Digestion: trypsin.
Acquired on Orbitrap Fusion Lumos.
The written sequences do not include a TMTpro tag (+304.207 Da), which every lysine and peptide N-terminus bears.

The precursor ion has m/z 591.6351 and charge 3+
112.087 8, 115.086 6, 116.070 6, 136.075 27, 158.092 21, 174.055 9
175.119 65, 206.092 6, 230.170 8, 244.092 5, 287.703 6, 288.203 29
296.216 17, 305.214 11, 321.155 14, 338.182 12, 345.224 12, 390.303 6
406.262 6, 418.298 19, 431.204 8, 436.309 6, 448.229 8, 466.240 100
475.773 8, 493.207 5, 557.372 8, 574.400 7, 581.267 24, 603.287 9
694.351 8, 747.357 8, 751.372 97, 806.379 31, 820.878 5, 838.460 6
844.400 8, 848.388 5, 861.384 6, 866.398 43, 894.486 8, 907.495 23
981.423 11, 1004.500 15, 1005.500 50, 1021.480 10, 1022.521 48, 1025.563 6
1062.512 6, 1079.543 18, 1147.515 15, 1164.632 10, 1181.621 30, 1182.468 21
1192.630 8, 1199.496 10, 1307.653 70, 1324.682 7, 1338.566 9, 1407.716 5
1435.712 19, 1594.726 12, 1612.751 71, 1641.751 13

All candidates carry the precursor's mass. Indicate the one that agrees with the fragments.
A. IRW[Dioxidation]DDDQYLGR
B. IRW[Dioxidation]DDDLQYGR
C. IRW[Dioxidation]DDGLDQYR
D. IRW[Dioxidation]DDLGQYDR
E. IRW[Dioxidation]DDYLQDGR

C, IRW[Dioxidation]DDGLDQYR.

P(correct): 90%
Marked peaks:
y3	466.240
y6	751.372
b8	1307.653
y1	175.119
b5-NH3	1005.500
b5	1022.521
y7	866.398
imm Y	136.075
y4	581.267
b4	907.495
y9-NH3	1182.468
y1-NH3	158.092
b1	418.298
b9	1435.712
b6	1079.543
y2-NH3	321.155
y2	338.182
tag ion	305.214
y8	981.423
y9	1199.496
a7	1164.632
y10-NH3	1338.566
y3-H2O	448.229
b2-NH3	557.372
b7	1192.630
y5	694.351
imm R-NH3	112.087
b2	574.400
a1	390.303
b6-NH3	1062.512
b2^2	287.703
internal DQ	244.092
y7-H2O	848.388
a9	1407.716